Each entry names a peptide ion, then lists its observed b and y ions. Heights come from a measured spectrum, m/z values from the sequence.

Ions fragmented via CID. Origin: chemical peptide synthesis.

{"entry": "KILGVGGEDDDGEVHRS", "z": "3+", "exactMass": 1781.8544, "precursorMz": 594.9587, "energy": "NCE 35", "mz": [178.139, 200.109, 242.186, 249.643, 256.184, 262.151, 284.694, 313.205, 314.164, 342.675, 355.270, 399.210, 400.188, 412.292, 435.240, 457.702, 492.753, 498.278, 511.360, 515.215, 550.267, 568.382, 578.778, 579.737, 608.247, 625.403, 627.321, 636.758, 643.299, 684.342, 686.292, 692.833, 714.803, 754.446, 761.363, 771.345, 799.369, 827.887, 839.413, 869.473, 914.396, 984.500, 1029.423, 1099.527, 1156.548, 1158.466, 1215.487, 1272.509, 1285.591, 1384.659, 1428.599], "ab": [1, 3, 4, 4, 1, 7, 1, 1, 1, 16, 5, 22, 20, 2, 1, 12, 2, 22, 15, 6, 6, 4, 3, 4, 3, 2, 7, 32, 4, 14, 11, 1, 39, 4, 8, 100, 8, 74, 3, 6, 4, 8, 2, 9, 1, 1, 1, 2, 3, 2, 1], "assignment": ["b3^2", "y3^2", "b2", "y4^2", "b5^2", "y2", "b6^2", "b7^2", "y5^2", "y6^2", "b3", "y3", "y7^2", "b4", "b9^2", "y8^2", "b10^2", "y4", "b5", "y9^2", "b11^2", "b6", "b12^2", "y10^2", "y11^2", "b7", "y5", "y12^2", "b13^2", "y6", "y13^2", "b14^2", "y14^2", "b8", "b15^2", "y15^2", "y7", "y16^2", "b16^2", "b9", "y8", "b10", "y9", "b11", "b12", "y10", "y11", "y12", "b13", "b14", "y14"]}

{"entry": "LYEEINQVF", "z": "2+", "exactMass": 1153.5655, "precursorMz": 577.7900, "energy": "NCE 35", "mz": [166.086, 265.155, 277.155, 393.213, 406.197, 507.256, 535.240, 620.340, 648.324, 749.383, 762.367, 878.425, 890.425, 989.494, 1041.489], "ab": [11, 9, 7, 12, 4, 87, 13, 10, 100, 4, 10, 1, 14, 53, 1], "assignment": ["y1", "y2", "b2", "y3", "b3", "y4", "b4", "y5", "b5", "y6", "b6", "y7", "b7", "b8", "y8"]}

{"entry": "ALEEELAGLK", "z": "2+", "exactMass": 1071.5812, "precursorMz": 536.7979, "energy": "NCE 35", "mz": [185.128, 251.173, 260.197, 314.171, 315.695, 317.218, 380.216, 388.255, 443.214, 444.737, 501.279, 501.340, 572.256, 630.382, 685.340, 756.377, 759.425, 813.399, 888.467, 926.483, 1001.551], "ab": [22, 1, 2, 8, 1, 27, 1, 20, 7, 21, 23, 23, 6, 17, 9, 15, 43, 3, 100, 21, 1], "assignment": ["b2", "y5^2", "y2", "b3", "y6^2", "y3", "y7^2", "y4", "b4", "y8^2", "y9^2", "y5", "b5", "y6", "b6", "b7", "y7", "b8", "y8", "b9", "y9"]}

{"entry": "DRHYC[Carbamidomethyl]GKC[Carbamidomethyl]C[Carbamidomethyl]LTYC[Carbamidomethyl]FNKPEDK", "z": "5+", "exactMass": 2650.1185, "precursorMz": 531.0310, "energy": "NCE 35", "mz": [191.424, 196.095, 205.101, 206.115, 244.129, 244.621, 262.140, 272.135, 286.632, 293.152, 306.473, 308.669, 346.496, 365.690, 366.648, 391.182, 395.158, 400.850, 409.194, 413.160, 434.533, 439.224, 450.855, 459.206, 472.227, 484.537, 488.235, 519.240, 538.892, 539.221, 572.258, 578.914, 592.235, 600.771, 616.330, 619.237, 621.613, 640.620, 641.258, 651.295, 675.779, 679.273, 693.963, 707.837, 721.971, 726.302, 730.373, 732.288, 748.318, 754.322, 787.853, 789.310, 797.336, 807.834, 835.678, 867.868, 877.441, 887.849, 917.405, 960.426, 961.384, 1018.405, 1037.472, 1040.441, 1077.435, 1190.503, 1200.535, 1268.553, 1301.583, 1350.550], "ab": [4, 2, 5, 1, 15, 15, 43, 11, 4, 2, 1, 6, 6, 7, 12, 10, 8, 15, 42, 11, 7, 22, 19, 20, 14, 38, 87, 89, 24, 24, 16, 22, 37, 23, 49, 35, 20, 20, 42, 100, 30, 37, 46, 12, 13, 44, 25, 35, 22, 3, 8, 6, 12, 21, 5, 4, 9, 18, 2, 2, 11, 6, 5, 2, 1, 1, 1, 1, 1, 1], "assignment": ["b4^3", "y3^2", "b3^2", "y5^3", "y6^3", "y4^2", "y2", "b2", "b4^2", "y7^3", "b7^3", "y5^2", "y8^3", "y6^2", "b5^2", "y3", "b6^2", "y9^3", "b3", "b9^3", "y10^3", "y7^2", "b10^3", "b7^2", "y11^3", "b11^3", "y4", "y8^2", "b12^3", "b8^2", "b4", "y13^3", "b13^3", "y9^2", "y5", "b9^2", "y14^3", "y15^3", "b14^3", "y10^2", "b10^2", "b15^3", "y16^3", "y11^2", "b16^3", "b11^2", "y6", "b5", "y17^3", "b17^3", "y12^2", "b6", "b18^3", "b12^2", "b19^3", "y13^2", "y7", "b13^2", "b7", "y15^2", "b14^2", "b15^2", "y8", "y16^2", "b8", "y18^2", "y9", "y19^2", "y10", "b10"]}